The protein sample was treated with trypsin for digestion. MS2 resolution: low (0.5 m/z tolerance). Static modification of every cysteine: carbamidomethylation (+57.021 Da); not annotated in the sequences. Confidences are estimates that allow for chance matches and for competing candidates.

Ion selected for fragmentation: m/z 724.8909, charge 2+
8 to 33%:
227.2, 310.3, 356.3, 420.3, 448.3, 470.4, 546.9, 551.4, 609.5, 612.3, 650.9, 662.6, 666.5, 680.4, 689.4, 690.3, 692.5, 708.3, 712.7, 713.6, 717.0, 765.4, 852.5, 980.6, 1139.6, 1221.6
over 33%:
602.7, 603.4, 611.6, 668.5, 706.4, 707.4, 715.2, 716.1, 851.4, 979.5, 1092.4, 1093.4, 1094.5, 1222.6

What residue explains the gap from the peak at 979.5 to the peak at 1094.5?
The difference is 115.0, which corresponds to aspartate (D), residue mass 115.0.

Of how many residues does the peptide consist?
It contains 12 residues.

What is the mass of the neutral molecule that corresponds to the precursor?
From (m/z − 1.00728) × 2 we get 1447.767 Da.

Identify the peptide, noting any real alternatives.
ILQDKEGNIQYK [0.99]

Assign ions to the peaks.
227.2 [b2+] | 310.3 [y2+] | 420.3 [y3-H2O+] | 470.4 [b4+] | 551.4 [y4+] | 611.6 [y10++] | 668.5 [y11++] | 716.1 [prec-H2O++] | 851.4 [y7+] | 852.5 [y7+ isotope] | 979.5 [y8+] | 980.6 [y8+ isotope] | 1094.5 [y9+] | 1139.6 [b10+] | 1222.6 [y10+]